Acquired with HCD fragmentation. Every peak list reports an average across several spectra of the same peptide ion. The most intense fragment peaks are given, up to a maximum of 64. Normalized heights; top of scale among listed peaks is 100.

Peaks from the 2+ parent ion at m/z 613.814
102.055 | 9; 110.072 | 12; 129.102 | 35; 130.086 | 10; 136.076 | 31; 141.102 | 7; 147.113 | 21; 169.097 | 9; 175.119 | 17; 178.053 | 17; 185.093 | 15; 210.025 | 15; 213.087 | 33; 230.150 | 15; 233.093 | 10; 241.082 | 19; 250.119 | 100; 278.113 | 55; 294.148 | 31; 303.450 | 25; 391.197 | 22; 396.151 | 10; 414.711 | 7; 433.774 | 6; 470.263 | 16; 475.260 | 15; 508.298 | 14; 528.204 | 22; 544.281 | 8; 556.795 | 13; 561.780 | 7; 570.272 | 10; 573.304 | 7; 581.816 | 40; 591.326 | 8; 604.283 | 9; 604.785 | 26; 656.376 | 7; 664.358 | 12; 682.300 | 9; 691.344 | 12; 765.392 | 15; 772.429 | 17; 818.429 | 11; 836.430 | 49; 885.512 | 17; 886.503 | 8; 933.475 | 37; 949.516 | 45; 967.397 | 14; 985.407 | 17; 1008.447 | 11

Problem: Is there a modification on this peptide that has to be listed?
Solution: Yes, specifically oxidation on M9.

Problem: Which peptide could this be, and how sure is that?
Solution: NYIATRVDM[+15.9949]K, firm

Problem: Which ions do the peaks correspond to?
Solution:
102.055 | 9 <n/a>; 110.072 | 12 <n/a>; 129.102 | 35 <y1-H2O>; 130.086 | 10 <y1-NH3>; 136.076 | 31 <imm. Y>; 141.102 | 7 <n/a>; 147.113 | 21 <y1>; 169.097 | 9 <n/a>; 175.119 | 17 <n/a>; 178.053 | 17 <n/a>; 185.093 | 15 <n/a>; 210.025 | 15 <n/a>; 213.087 | 33 <n/a>; 230.150 | 15 <y2-CH4SO>; 233.093 | 10 <n/a>; 241.082 | 19 <n/a>; 250.119 | 100 <a2>; 278.113 | 55 <b2>; 294.148 | 31 <y2>; 303.450 | 25 <n/a>; 391.197 | 22 <b3>; 396.151 | 10 <n/a>; 414.711 | 7 <n/a>; 433.774 | 6 <n/a>; 470.263 | 16 <n/a>; 475.260 | 15 <y8^2>; 508.298 | 14 <n/a>; 528.204 | 22 <n/a>; 544.281 | 8 <n/a>; 556.795 | 13 <y9^2>; 561.780 | 7 <n/a>; 570.272 | 10 <n/a>; 573.304 | 7 <n/a>; 581.816 | 40 <parent-CH4SO^2>; 591.326 | 8 <n/a>; 604.283 | 9 <n/a>; 604.785 | 26 <n/a>; 656.376 | 7 <n/a>; 664.358 | 12 <n/a>; 682.300 | 9 <n/a>; 691.344 | 12 <n/a>; 765.392 | 15 <y6>; 772.429 | 17 <y7-CH4SO>; 818.429 | 11 <n/a>; 836.430 | 49 <y7>; 885.512 | 17 <y8-CH4SO>; 886.503 | 8 <y8-CH4SO iso1>; 933.475 | 37 <b8>; 949.516 | 45 <y8>; 967.397 | 14 <n/a>; 985.407 | 17 <n/a>; 1008.447 | 11 <n/a>

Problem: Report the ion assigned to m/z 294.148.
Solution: m/z 294.148 is assigned as y2, that is, the last 2 residues (MK), charge 1+.